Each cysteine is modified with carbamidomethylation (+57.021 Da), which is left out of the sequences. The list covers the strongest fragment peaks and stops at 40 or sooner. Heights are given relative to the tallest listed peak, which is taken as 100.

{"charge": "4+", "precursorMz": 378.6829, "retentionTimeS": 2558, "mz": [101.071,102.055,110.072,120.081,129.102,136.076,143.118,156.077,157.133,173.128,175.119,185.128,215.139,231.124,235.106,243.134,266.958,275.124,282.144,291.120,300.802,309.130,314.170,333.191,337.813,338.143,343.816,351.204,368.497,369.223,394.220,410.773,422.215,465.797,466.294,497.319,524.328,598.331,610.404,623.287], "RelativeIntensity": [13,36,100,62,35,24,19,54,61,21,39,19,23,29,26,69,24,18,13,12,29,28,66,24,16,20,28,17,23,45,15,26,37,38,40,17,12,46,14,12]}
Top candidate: IEALAEDFSDKHH
Conf.: 60%
Not ruled out: another sequence or form 40%
Measured neutral mass: 1510.702 Da
Peak annotations: 102.055 (imm. E); 110.072 (imm. H); 120.081 (imm. F); 156.077 (y(1)); 215.139 (a(2)); 243.134 (b(2)); 275.124 (y(2)-H2O); 314.170 (b(3)); 623.287 (y(5))

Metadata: The peptides come from proteins digested with trypsin. Note that the data were acquired on Q Exactive HF with HCD fragmentation.